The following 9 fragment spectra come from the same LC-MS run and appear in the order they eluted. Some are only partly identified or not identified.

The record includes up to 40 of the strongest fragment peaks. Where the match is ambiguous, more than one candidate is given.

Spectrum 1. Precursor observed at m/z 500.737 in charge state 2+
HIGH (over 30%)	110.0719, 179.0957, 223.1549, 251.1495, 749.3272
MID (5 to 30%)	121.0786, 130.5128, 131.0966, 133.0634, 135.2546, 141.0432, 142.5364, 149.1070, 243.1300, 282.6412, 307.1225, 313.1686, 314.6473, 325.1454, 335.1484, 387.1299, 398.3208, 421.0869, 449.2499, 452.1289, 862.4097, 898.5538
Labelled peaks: y2 (335.1484) | y6 (749.3272) | y7 (862.4097) | b2 (251.1495) | a2 (223.1549) | imm(H) (110.0719)
Candidate: HLGEVEC(cam)R as its M+1 isotope (prob. 0.55)
Measured neutral mass: 999.459 Da (M+1 peak)

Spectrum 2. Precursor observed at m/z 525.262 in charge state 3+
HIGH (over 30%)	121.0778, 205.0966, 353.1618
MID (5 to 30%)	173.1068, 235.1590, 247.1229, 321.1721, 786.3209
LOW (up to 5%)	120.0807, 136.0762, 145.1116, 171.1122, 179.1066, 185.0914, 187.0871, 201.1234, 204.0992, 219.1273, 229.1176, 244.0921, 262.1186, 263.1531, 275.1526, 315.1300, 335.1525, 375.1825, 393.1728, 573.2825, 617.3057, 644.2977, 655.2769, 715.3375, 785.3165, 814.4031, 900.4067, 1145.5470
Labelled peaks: y6 (644.2977) | y7 (715.3375) | y8 (814.4031) | y11 (1145.5470) | y11 2+ (573.2825) | b2 (171.1122) | imm(F) (120.0807)
Candidate: LGDAAPSFVADSTHGK as its M+1 isotope (prob. 0.90)
Chemical formula: C68H105N19O24
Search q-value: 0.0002
Taxon: Physcomitrium patens
Measured neutral mass: 1572.764 Da (M+1 peak)

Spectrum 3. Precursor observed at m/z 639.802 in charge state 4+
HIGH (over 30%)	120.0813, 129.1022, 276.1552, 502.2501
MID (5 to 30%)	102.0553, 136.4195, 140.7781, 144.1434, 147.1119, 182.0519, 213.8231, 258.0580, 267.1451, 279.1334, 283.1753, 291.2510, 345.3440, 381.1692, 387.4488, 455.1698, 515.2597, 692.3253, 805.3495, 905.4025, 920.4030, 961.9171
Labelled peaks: y1 (147.1119) | y2 (276.1552) | y4 (502.2501) | b6 (692.3253) | b16 2+ (920.4030) | y1-H2O (129.1022) | b17-H2O 2+ (961.9171) | imm(E) (102.0553) | imm(F) (120.0813)
Candidate: KGETEFFEAEKENEGNTLPEEK as its M+1 isotope (prob. 0.60)
Measured neutral mass: 2555.179 Da (M+1 peak)

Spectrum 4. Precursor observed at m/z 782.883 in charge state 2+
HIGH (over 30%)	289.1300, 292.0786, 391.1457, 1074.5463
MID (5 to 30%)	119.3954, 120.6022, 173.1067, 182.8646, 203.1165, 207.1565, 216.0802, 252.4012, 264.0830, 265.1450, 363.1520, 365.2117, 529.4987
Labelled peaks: y11 (1074.5463) | b2 (292.0786) | b3 (391.1457) | a2 (264.0830) | a3 (363.1520)
Candidate: C(cam)MVVPSLSNDAATAK as its M+1 isotope (prob. 0.60)
Measured neutral mass: 1563.751 Da (M+1 peak)

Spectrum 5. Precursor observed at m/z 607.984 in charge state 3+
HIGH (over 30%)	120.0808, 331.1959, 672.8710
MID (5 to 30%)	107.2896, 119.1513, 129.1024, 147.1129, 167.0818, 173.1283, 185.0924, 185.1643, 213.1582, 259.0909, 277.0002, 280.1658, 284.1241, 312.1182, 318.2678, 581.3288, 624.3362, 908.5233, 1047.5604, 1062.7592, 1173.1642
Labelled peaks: y1 (147.1129) | y3 (331.1959) | y10 (1047.5604) | y12 2+ (624.3362) | y13 2+ (672.8710) | b2 (259.0909) | y1-H2O (129.1024) | b3-H2O (312.1182) | int(PS-H2O) (167.0818) | int(PS) (185.0924) | imm(F) (120.0808)
Candidate: EEAFPSLGESLTTKPSK as its M+1 isotope (prob. 0.90)
Chemical formula: C80H129N19O29
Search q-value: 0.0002
Taxon: Physcomitrium patens
Measured neutral mass: 1820.930 Da (M+1 peak)

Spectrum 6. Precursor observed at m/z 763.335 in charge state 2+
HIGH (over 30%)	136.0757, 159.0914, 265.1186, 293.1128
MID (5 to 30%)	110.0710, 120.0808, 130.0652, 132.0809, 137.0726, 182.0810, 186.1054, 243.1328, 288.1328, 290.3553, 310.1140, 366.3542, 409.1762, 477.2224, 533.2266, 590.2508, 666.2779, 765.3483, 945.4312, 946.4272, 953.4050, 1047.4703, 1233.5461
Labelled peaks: y1 (182.0810) | y4 (533.2266) | y5 (590.2508) | y9 (946.4272) | y10 (1047.4703) | y11 (1233.5461) | b2 (293.1128) | a2 (265.1186) | int(EI) (243.1328) | int(WT) (288.1328) | int(GHD) (310.1140) | imm(H) (110.0710) | imm(Y) (136.0757) | imm(W) (159.0914)
Candidate: YEWTGGEIGHDVY (prob. 0.99)
Chemical formula: C70H92N16O23
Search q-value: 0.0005
Measured neutral mass: 1524.655 Da

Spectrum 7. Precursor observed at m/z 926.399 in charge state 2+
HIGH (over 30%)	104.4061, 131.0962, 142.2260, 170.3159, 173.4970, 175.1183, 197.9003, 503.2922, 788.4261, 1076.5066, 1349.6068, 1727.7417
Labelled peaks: y1 (175.1183) | y5 (503.2922) | y8 (788.4261) | y10 (1076.5066) | y12 (1349.6068)
Candidate: GSNDESWC(cam)QGLDGLASR (prob. 0.90)
Chemical formula: C74H114N24O30S
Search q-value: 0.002
Taxon: Physcomitrium patens
Measured neutral mass: 1850.783 Da

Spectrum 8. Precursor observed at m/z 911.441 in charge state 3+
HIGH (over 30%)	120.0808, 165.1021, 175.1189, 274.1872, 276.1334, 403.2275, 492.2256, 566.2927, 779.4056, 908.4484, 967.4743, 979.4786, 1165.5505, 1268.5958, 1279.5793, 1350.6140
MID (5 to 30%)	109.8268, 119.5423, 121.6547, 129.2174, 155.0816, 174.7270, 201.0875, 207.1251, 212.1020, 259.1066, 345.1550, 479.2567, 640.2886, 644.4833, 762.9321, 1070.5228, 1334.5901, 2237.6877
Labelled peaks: y1 (175.1189) | y2 (274.1872) | y3 (403.2275) | y4 (566.2927) | y6 (779.4056) | y7 (908.4484) | y8 (979.4786) | y10 (1165.5505) | y11 (1279.5793) | y11 2+ (640.2886) | y12 (1350.6140) | b2 (276.1334) | b9 (967.4743) | b12 (1268.5958) | b2-NH3 (259.1066) | b3-H2O (345.1550) | b4-H2O (492.2256) | int(GP) (155.0816) | int(AE) (201.0875) | int(GPG) (212.1020) | imm(F) (120.0808)
Candidate: FQSFFGPGVTAEIANGEAENVYEVR as its M+1 isotope (prob. 0.99)
Chemical formula: C123H179N31O40
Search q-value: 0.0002
Taxon: Physcomitrium patens
Measured neutral mass: 2731.301 Da (M+1 peak)

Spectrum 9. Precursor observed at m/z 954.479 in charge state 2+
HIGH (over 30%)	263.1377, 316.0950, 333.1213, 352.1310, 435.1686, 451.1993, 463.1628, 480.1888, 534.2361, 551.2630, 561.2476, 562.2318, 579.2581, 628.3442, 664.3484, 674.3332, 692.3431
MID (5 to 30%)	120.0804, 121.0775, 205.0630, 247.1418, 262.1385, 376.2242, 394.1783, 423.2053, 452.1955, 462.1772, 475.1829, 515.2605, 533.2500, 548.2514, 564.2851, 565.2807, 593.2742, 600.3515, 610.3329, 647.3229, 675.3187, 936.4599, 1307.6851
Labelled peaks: y2 (262.1385) | b4 (475.1829) | imm(F) (120.0804)
Candidate: LDMDVFQELEQIAIDK as its M+1 isotope (prob. 0.40)
Measured neutral mass: 1906.943 Da (M+1 peak)

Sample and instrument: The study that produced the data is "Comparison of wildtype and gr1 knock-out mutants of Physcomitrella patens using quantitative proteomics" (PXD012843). The origin of the sample is Physcomitrium patens. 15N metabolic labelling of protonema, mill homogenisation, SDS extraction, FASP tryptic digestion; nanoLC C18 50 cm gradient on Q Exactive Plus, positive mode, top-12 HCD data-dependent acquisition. The sample: material: protonema; treatment: low light; mixed genotypes: wild type background (plastid roGFP2 sensor line) and gr1 knockout. Enzyme used for proteolysis: trypsin. Precursor fragmentation: HCD.